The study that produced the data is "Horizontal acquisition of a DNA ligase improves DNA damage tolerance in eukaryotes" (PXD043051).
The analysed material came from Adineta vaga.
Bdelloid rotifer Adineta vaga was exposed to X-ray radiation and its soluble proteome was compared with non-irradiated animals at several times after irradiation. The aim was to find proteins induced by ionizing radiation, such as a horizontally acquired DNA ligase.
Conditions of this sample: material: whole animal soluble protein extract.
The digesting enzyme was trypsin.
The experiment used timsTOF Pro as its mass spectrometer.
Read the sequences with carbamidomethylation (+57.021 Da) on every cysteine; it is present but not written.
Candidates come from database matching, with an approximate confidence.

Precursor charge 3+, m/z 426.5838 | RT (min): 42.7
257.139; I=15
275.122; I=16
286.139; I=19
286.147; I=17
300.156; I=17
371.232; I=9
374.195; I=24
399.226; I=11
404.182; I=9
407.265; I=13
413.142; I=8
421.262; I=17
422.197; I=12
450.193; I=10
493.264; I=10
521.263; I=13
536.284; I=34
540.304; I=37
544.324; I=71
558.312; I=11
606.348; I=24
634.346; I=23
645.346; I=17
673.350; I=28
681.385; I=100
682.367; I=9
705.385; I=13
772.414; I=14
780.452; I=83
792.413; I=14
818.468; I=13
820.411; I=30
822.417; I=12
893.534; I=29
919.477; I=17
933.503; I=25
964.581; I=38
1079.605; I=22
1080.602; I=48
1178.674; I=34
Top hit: VVDALVHHFIK, 0.99
Modified residues: none; Elemental formula: C61H96N16O14; Precursor error: +0.3 ppm; Intensity explained: 54%; Backbone bonds with an ion: 8 of 10
Interpreted peaks: y3 = 407.265; y4 = 544.324; y5 = 681.385; y6 = 780.452; y7 = 893.534; y8 = 964.581; y9 = 1079.605; y9++ = 540.304; y10 = 1178.674; int. VDA = 286.139; int. DAL = 300.156; int. VHH = 374.195; int. VDAL = 399.226; int. HHF = 422.197; int. VHHF = 521.263